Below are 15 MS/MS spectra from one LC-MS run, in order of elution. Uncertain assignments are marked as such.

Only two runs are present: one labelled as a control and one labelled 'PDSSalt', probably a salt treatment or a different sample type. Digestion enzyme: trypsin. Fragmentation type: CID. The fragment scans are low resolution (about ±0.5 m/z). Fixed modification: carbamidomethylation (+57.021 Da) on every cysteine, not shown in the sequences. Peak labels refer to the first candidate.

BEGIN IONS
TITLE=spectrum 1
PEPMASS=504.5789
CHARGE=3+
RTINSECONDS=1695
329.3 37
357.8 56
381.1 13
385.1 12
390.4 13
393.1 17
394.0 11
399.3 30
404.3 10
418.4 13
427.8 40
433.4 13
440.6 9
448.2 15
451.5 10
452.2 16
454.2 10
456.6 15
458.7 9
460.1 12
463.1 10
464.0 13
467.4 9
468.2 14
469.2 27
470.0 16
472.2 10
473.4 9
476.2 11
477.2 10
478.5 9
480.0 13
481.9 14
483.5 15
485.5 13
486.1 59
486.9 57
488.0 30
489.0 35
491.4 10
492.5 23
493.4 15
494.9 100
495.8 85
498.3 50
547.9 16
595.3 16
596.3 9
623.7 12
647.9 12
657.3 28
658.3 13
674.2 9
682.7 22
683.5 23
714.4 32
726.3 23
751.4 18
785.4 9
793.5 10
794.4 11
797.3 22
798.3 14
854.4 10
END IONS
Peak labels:
m/z 329.3: y6^2
m/z 357.8: y7^2
m/z 393.1: b3 or y8^2
m/z 399.3: b7^2
m/z 427.8: b8^2
m/z 458.7: y9^2
m/z 476.2: b9^2
m/z 498.3: precursor-H2O^3
m/z 595.3: b5
m/z 657.3: y6
m/z 658.3: y6 iso1
m/z 714.4: y7
m/z 726.3: b6
m/z 785.4: y8
m/z 797.3: b7
m/z 798.3: b7 iso1
m/z 854.4: b8
Candidate: KTYSDMAGPENAVK with an M+1 precursor (confidence 99%)

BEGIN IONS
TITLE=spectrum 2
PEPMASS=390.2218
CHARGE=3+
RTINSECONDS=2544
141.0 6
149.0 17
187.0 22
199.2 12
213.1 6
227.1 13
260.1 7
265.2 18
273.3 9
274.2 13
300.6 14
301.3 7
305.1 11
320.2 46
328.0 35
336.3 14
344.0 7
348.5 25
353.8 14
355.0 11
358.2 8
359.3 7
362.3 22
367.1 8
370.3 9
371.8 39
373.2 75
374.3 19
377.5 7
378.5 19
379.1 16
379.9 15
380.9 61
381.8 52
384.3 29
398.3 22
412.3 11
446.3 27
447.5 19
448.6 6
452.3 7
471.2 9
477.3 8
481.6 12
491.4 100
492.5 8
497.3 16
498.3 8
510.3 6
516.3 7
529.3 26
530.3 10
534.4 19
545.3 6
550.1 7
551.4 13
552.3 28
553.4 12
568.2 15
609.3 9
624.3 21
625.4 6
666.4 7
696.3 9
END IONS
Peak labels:
m/z 187.0: b2
m/z 274.2: y2
m/z 300.6: y6^2
m/z 320.2: b8^2
m/z 336.3: y7^2
m/z 348.5: b9^2
m/z 371.8: y8^2
m/z 373.2: y3
m/z 374.3: y3 iso1
m/z 398.3: b10^2
m/z 491.4: y11^2
m/z 497.3: b12^2 or b6
m/z 529.3: y5
m/z 530.3: y5 iso1
m/z 568.2: b7
m/z 696.3: b9
Candidate: ADPAAAAAGVVVR with an M+1 precursor (confidence 99%)

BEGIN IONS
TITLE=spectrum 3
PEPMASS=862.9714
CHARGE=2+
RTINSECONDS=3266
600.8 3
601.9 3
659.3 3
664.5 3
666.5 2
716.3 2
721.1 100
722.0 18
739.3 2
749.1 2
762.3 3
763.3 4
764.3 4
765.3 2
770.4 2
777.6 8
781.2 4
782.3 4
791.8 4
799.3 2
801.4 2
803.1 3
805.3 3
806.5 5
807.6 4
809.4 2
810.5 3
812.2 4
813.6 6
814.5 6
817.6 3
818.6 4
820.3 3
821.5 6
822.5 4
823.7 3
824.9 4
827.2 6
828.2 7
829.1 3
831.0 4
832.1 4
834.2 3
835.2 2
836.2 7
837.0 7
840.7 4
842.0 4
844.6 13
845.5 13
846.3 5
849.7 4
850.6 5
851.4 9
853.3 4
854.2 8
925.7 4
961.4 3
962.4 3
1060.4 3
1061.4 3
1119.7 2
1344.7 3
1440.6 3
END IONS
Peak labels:
m/z 659.3: y5
m/z 664.5: b7
m/z 721.1: y13^2
m/z 770.4: y6-NH3
m/z 850.6: b9
m/z 961.4: y8
m/z 1060.4: y9
Candidate: GLLPPSVVSSQQQIDR with an M+1 precursor (confidence 45%)

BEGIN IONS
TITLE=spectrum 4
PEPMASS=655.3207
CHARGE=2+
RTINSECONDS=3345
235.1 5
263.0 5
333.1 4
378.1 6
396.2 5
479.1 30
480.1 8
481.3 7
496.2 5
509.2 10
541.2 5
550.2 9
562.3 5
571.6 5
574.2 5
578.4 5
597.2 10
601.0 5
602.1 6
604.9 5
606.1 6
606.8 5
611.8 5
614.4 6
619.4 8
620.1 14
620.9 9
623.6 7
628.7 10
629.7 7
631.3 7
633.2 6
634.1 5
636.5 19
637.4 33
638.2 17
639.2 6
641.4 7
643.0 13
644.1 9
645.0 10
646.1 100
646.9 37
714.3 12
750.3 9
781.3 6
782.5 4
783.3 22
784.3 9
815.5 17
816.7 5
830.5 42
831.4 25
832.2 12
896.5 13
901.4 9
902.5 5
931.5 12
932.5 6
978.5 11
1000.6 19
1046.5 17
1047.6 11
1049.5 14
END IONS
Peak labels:
m/z 235.1: a2
m/z 263.0: b2
m/z 378.1: b3
m/z 479.1: b4
m/z 480.1: b4 iso1
m/z 597.2: y11^2
m/z 646.1: precursor-H2O^2
m/z 750.3: a7
m/z 830.5: y8
m/z 831.4: y8 iso1
m/z 931.5: y9
m/z 932.5: y9 iso1
m/z 1046.5: y10
m/z 1047.6: y10 iso1
m/z 1049.5: b10
Candidate: DFDTPSDASLLK with an M+1 precursor (confidence 99%)

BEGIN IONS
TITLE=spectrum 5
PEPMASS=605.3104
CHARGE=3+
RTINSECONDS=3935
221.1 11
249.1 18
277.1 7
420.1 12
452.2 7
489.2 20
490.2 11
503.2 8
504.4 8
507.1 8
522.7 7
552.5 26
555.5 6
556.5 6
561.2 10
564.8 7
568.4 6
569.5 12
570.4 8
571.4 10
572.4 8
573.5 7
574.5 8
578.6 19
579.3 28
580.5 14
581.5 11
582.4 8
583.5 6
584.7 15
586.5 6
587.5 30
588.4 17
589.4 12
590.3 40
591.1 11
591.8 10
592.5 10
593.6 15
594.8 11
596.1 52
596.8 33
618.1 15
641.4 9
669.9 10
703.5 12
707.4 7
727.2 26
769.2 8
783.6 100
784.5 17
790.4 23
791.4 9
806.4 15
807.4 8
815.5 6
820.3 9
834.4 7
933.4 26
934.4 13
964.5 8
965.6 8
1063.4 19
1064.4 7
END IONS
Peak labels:
m/z 249.1: a2
m/z 277.1: b2
m/z 552.5: b9-H2O^2
m/z 561.2: b9^2 or y5-H2O
m/z 579.3: y5
m/z 580.5: y5 iso1
m/z 618.1: b10^2
m/z 769.2: y13^2
m/z 806.4: y7
m/z 807.4: y7 iso1
Candidate: LYNPYQDLNIPTAYK with an M+1 precursor (confidence 30%)

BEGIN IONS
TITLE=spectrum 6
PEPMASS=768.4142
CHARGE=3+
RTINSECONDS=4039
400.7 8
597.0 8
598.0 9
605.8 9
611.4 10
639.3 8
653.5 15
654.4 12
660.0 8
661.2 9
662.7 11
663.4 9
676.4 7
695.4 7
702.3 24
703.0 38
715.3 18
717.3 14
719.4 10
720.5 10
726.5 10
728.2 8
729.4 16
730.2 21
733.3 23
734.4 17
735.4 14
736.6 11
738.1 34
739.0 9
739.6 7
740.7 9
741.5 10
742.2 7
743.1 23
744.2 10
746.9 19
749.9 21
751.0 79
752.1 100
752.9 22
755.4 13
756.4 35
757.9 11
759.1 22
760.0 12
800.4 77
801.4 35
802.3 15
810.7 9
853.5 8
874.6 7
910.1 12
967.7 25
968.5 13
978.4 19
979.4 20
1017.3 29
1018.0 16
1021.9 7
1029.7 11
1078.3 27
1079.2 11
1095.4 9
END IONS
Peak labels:
m/z 400.7: y8^2
m/z 611.4: y12^2
m/z 661.2: y13^2
m/z 717.3: y14^2
m/z 752.1: b14^2
m/z 800.4: y8
m/z 801.4: y8 iso1
m/z 810.7: y15^2
m/z 874.6: y16^2
m/z 910.1: y17^2
m/z 967.7: y18^2
m/z 1017.3: y19^2
m/z 1095.4: y21^2
Candidate: IGVVDAQWIVHQGVPSLGNQGK with an M+1 precursor (confidence 99%)

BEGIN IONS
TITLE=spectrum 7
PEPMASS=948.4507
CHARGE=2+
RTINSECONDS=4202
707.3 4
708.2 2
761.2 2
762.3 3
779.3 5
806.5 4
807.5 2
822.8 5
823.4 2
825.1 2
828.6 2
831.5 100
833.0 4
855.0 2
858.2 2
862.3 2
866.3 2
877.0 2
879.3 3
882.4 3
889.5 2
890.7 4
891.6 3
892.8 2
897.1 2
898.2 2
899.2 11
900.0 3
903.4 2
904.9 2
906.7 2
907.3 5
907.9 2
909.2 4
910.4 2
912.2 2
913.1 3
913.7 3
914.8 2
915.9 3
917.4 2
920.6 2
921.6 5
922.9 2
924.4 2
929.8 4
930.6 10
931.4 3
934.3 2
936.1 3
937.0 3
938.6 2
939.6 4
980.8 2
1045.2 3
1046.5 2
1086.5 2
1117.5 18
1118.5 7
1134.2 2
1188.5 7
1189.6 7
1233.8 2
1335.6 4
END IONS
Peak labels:
m/z 707.3: y6
m/z 762.3: b7-NH3
m/z 779.3: b7
m/z 806.5: y7
m/z 807.5: y7 iso1
m/z 831.5: y15^2
m/z 1117.5: y10
m/z 1118.5: y10 iso1
m/z 1188.5: y11
m/z 1189.6: b11
m/z 1335.6: y12
Candidate: FSPNN(deam)FAPTIVSGSWDR (confidence 45%); alternatively FSPN(deam)NFAPTIVSGSWDR (confidence 40%)
Localization is not certain.

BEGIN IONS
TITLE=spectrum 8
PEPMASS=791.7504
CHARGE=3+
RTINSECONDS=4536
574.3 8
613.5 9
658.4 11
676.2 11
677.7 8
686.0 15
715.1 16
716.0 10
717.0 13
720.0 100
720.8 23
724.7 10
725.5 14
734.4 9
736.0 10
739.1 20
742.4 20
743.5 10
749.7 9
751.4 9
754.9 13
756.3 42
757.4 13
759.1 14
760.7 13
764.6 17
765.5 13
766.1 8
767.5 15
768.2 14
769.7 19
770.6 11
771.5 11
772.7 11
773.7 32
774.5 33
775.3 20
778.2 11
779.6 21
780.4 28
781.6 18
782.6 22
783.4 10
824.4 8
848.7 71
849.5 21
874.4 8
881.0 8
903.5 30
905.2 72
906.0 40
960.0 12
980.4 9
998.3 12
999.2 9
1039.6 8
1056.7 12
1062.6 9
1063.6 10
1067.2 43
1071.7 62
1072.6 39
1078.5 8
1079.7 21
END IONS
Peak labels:
m/z 676.2: b6
m/z 848.7: y16^2
m/z 905.2: y17^2
m/z 998.3: y19^2
m/z 1056.7: b20^2
m/z 1071.7: y20^2
Candidate: TQM(ox)SVLPEPNATIGALTHSFIK with an M+2 precursor (confidence 15%); alternatively TQM(ox)SVLPEPNATIGALTHSFLK with an M+2 precursor (confidence 15%)
Leucine and isoleucine cannot be told apart here.

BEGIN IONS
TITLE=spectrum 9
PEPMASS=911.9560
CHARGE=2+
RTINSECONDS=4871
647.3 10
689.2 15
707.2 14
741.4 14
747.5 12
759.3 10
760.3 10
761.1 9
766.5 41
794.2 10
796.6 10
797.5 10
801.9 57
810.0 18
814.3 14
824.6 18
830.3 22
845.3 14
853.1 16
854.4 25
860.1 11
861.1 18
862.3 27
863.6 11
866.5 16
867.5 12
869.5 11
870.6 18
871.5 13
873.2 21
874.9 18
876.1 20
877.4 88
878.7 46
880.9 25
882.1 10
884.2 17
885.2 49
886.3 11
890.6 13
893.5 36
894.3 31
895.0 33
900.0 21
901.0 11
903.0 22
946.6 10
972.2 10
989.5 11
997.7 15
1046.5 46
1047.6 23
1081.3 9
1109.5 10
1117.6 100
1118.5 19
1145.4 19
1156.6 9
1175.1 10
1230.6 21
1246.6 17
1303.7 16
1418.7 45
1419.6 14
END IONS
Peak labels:
m/z 759.3: b8-H2O
m/z 766.5: y15^2
m/z 810.0: y16^2
m/z 903.0: precursor-H2O^2
m/z 989.5: y9
m/z 1046.5: y10
m/z 1047.6: y10 iso1
m/z 1145.4: y11
m/z 1246.6: y12
m/z 1303.7: y13
m/z 1418.7: y14
m/z 1419.6: y14 iso1
Candidate: GFSIN(deam)GTVGEDVVAELSK (confidence 98%)

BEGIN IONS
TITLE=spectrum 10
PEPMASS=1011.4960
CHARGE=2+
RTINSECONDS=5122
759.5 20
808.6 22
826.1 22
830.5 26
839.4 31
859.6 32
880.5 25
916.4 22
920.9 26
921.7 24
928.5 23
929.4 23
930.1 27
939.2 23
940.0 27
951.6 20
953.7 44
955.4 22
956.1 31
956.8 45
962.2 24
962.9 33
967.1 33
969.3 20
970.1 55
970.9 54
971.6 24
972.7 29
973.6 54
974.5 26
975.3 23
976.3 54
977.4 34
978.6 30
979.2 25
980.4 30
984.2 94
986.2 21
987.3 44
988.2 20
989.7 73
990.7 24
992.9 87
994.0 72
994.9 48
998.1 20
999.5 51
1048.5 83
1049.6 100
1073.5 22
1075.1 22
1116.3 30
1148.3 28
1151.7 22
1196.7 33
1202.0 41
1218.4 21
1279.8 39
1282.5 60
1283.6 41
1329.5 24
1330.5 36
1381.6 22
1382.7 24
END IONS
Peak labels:
m/z 826.1: b7
m/z 951.6: y7
m/z 955.4: b8-H2O
m/z 1048.5: y8
m/z 1282.5: y10
m/z 1283.6: y10 iso1
m/z 1330.5: b11
m/z 1381.6: y11
m/z 1382.7: y11 iso1
Candidate: NYSQFVSFPIFTWQEK with an M+1 precursor (confidence 65%)

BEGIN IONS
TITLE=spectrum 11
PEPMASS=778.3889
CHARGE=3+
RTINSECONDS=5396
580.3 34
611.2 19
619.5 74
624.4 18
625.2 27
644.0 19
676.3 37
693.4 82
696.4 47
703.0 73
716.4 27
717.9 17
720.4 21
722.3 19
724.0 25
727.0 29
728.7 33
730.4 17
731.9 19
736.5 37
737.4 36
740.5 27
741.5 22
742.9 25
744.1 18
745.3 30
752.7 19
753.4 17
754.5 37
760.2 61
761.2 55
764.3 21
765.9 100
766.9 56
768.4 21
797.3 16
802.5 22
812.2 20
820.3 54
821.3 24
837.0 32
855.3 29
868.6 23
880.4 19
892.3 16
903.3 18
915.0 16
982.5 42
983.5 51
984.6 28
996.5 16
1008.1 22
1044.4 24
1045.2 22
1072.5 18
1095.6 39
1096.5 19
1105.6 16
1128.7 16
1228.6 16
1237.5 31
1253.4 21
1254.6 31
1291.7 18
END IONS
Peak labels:
m/z 580.3: y4
m/z 619.5: y10^2
m/z 625.2: b5
m/z 676.3: y11^2
m/z 693.4: y5
m/z 740.5: y12^2
m/z 754.5: b6
m/z 764.3: y6
m/z 820.3: b14^2
m/z 982.5: b8
m/z 1095.6: b9
m/z 1096.5: b9 iso1
m/z 1237.5: y10
m/z 1291.7: b11
Candidate: YFNTVEVELPVYNAIEEFR with an M+1 precursor (confidence 99%)

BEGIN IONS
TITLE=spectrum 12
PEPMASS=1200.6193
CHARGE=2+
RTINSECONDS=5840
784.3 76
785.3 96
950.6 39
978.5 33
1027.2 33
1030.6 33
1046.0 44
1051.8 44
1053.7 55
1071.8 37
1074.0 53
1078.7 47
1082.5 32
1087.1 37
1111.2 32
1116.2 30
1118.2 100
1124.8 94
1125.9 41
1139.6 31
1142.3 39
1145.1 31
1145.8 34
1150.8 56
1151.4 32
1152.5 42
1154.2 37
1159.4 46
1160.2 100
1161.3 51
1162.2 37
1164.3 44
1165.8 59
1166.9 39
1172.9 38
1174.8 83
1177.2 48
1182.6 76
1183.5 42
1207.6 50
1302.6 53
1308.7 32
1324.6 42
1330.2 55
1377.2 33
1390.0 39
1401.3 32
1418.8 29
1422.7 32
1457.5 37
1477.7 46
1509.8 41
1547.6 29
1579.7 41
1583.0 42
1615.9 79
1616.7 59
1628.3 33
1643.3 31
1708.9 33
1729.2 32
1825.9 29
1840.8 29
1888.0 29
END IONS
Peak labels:
m/z 950.6: y8
m/z 978.5: b10
m/z 1150.8: y10
m/z 1207.6: y11
m/z 1579.7: y15
Candidate: SGEGVYVQASTLGSLEALTEFLK with an M+1 precursor (confidence 60%); alternatively MDLALQLSHPSDHHFLQRVR (confidence 5%)
The fragments do not clearly separate these candidates.

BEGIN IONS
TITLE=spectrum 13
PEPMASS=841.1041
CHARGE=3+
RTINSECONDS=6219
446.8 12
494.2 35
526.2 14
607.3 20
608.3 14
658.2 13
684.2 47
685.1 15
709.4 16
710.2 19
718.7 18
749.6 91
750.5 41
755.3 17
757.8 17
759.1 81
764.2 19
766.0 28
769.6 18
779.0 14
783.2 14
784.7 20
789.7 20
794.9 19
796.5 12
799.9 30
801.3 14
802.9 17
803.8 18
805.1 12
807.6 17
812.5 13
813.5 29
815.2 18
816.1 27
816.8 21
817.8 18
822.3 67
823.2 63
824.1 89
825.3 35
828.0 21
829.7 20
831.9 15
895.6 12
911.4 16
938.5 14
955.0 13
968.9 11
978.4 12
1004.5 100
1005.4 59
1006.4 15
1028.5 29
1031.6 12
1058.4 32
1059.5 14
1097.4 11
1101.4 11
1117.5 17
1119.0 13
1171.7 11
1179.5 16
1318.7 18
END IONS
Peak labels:
m/z 658.2: b7 or b12^2
m/z 710.2: y13^2
m/z 749.6: b14-H2O^2
m/z 802.9: y14^2
m/z 1004.5: y9
m/z 1005.4: y9 iso1
m/z 1031.6: y18^2
m/z 1101.4: b10
m/z 1117.5: y10
Candidate: VSAEASLEQWITSLPFITVGENK with an M+2 precursor (confidence 25%); alternatively VSAEASLEQ(deam)WITSLPFITVGENK with an M+1 precursor (confidence 5%)
The 1 Da shift has two readings: isotope or deamidation.

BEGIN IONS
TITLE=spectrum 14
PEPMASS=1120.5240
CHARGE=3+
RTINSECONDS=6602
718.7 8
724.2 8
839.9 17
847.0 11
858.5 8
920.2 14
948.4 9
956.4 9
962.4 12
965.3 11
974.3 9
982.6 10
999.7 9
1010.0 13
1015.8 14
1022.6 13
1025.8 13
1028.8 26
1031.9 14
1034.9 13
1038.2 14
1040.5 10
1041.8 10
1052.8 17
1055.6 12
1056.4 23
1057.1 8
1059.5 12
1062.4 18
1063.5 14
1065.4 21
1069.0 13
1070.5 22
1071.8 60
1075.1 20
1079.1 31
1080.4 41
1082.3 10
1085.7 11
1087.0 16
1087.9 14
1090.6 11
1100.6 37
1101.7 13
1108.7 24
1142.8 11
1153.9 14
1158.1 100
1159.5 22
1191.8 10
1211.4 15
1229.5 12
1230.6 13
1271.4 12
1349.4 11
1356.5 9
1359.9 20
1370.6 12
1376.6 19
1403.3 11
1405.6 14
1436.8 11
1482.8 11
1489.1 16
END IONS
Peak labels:
m/z 948.4: y8
m/z 956.4: b8
m/z 1055.6: b9
m/z 1100.6: b19^2
m/z 1108.7: y19^2
m/z 1229.5: y11
m/z 1376.6: y12
m/z 1436.8: b25^2
Candidate: WDPPALEFVSEDMVDSYFAPLGEFEPELK with an M+2 precursor (confidence 70%)

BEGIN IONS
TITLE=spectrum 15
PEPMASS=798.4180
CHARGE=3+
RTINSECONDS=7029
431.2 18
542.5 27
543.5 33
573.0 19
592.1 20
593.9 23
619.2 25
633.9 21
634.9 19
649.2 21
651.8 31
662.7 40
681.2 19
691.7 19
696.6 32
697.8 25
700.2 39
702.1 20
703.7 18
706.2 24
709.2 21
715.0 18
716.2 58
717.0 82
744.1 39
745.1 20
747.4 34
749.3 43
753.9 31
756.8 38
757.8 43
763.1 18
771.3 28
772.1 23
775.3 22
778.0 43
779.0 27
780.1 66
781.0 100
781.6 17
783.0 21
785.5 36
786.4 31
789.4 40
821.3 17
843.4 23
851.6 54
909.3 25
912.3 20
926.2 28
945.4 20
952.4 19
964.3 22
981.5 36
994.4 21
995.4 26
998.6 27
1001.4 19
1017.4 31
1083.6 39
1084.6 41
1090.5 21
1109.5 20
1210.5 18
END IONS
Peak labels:
m/z 431.2: b4
m/z 542.5: y10^2
m/z 592.1: y11^2
m/z 649.2: y12^2
m/z 703.7: b13^2
m/z 706.2: y13^2
m/z 749.3: y14^2
m/z 778.0: y15^2
m/z 851.6: y16^2
m/z 981.5: y18^2
m/z 1083.6: y10
m/z 1109.5: b21^2
m/z 1210.5: b11
Candidate: DVTDFLFGSLDVPLANLEASLR with an M+1 precursor (confidence 90%)